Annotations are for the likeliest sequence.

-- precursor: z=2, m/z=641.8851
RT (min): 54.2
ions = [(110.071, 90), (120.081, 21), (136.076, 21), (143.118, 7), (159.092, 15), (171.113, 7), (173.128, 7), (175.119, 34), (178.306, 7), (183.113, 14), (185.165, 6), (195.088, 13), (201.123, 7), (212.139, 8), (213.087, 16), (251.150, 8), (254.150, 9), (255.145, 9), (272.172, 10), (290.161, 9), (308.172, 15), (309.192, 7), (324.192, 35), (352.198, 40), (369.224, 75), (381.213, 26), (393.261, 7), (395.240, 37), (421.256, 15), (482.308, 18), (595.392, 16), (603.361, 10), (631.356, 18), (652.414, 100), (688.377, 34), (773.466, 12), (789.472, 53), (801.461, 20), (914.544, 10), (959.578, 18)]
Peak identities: 110.071 = immonium H; 143.118 = internal LG-CO; 171.113 = internal LG; 175.119 = y(1); 183.113 = a(2); 195.088 = internal HG; 251.150 = internal LH; 255.145 = y(2)-NH3; 272.172 = y(2); 308.172 = internal GLH; 324.192 = b(3); 352.198 = y(3)-NH3; 369.224 = y(3); 381.213 = b(4); 395.240 = y(7)^2; 421.256 = internal LGLH; 482.308 = y(4); 595.392 = y(5); 603.361 = a(6); 631.356 = b(6); 652.414 = y(6); 688.377 = b(7); 773.466 = a(8); 789.472 = y(7); 801.461 = b(8); 914.544 = b(9); 959.578 = y(9)
Candidates:
1. (-17.03)-QVLGLHGLIPPR | almost certain
Mods: cyclisation to pyroglutamate on the N-terminus
Monoisotopic mass: 1281.7557 Da
Error: -0.1 ppm
Backbone bonds with an ion: 9 of 11
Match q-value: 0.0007
Precursor neutral mass: 1281.756 Da
Order not fixed by the main ion series: Q1-L3

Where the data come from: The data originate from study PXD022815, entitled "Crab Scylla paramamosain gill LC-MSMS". Species: Scylla paramamosain. Enzyme: trypsin. Instrument: Orbitrap Fusion Lumos; fragmentation: HCD.